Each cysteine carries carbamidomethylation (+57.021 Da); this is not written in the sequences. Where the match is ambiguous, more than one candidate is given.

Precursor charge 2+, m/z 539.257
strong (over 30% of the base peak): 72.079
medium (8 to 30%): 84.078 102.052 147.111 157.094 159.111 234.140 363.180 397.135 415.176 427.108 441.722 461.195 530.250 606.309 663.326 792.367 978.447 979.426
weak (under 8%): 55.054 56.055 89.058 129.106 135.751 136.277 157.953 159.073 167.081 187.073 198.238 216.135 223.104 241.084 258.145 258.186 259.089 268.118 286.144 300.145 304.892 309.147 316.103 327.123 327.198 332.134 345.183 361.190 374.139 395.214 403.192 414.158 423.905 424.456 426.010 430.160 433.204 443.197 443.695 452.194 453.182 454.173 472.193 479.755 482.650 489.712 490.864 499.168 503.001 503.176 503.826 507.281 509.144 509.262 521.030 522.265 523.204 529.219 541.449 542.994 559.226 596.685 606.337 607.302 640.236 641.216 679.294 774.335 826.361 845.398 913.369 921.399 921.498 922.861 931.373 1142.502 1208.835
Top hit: VGEEGGSVESK, firm
Theoretical neutral mass: 1076.4986 Da
Source protein: Dehydrin ERD10 (L484_011671, W9RF95)
Protein positions: 14-24
Measured neutral mass: 1076.499 Da
Peaks accounted for: 72.079: imm(V), 147.111: y1, 157.094: b2, 216.135: y2-H2O, 234.140: y2, 258.145: a3, 259.089: int. EE, 286.144: b3, 345.183: y3-H2O, 363.180: y3, 415.176: b4, 452.194: y9-H2O^2, 472.193: b5, 489.712: y10^2, 529.219: b6, 530.250: parent-H2O^2, 606.309: y6, 663.326: y7, 792.367: y8, 826.361: b9-H2O, 913.369: b10-H2O, 921.399: y9, 978.447: y10

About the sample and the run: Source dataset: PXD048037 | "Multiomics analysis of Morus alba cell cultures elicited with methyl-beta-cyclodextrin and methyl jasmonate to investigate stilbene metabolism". Species sampled: Morus alba. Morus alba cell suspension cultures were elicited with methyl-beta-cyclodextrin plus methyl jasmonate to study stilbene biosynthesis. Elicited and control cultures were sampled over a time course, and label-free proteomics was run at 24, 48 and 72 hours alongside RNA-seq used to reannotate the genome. Recorded for this sample: material: suspension culture cells; extract: total protein, phenol extraction, tryptic digest. Proteolysis: trypsin. The mass spectrometer used was 6550 iFunnel Q-TOF LC/MS, with CID as the fragmentation method.